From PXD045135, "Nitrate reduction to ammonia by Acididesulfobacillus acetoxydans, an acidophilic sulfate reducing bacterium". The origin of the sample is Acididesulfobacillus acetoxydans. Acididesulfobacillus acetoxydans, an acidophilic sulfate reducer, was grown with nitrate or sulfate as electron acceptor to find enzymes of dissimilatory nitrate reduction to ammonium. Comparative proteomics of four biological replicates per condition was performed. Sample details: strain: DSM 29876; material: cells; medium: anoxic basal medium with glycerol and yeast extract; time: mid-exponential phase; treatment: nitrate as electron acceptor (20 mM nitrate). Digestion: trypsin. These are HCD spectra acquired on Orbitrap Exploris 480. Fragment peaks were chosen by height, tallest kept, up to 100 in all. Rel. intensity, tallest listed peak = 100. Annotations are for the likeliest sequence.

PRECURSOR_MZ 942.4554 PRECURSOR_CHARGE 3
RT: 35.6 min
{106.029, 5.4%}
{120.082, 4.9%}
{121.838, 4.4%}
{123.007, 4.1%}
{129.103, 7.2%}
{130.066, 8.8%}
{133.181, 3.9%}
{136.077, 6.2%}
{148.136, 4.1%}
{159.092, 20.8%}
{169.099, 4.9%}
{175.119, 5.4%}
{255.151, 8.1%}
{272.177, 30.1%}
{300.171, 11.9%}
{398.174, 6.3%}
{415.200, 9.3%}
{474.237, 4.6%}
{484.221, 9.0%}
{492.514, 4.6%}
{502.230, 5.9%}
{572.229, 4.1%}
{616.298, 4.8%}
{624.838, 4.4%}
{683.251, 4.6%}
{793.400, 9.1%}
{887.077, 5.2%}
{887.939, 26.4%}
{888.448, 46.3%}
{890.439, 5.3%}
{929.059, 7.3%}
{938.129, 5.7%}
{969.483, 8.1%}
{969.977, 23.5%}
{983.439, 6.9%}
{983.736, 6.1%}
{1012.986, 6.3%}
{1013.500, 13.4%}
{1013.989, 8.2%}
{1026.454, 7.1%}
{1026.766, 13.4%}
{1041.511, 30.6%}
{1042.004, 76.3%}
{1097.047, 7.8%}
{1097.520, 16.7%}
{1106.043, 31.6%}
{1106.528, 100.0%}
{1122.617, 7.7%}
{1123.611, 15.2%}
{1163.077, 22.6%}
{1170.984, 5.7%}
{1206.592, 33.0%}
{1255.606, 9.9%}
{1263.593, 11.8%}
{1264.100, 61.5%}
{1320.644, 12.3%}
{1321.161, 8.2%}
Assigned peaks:
m/z 175.119: y1 +R
m/z 793.400: y6
m/z 887.939: y16++
m/z 969.483: y17++ +Y
m/z 1012.986: y18++ +S
m/z 1041.511: y19++ +G
m/z 1263.593: y23++
m/z 300.171: b2 +WL
m/z 415.200: b3 +D
m/z 502.230: b4 +S
m/z 616.298: y10-NH3++
m/z 1097.520: y20-NH3++
m/z 484.221: b4-H2O
m/z 272.177: a2
m/z 474.237: a4
m/z 120.082: imm F
m/z 136.077: imm Y
m/z 159.092: imm W
m/z 888.448: y16++ isotope
Proposed sequence: WLDSIEGSYPAGATEVLQDEEGRFR, 90%
Mods: none
Calculated mass: 2824.3304 Da
Error: +4.9 ppm
Intensity explained: 32%
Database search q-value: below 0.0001
Protein match: RsbT co-antagonist protein RsbRD, N-terminal domain (DEACI_0671, A0A8S0WED7)
Taxon: Acididesulfobacillus acetoxydans
Measured neutral mass: 2824.344 Da
Order not shown by the fragments: W1-L2, I5-E6, P10-D19, E20-F24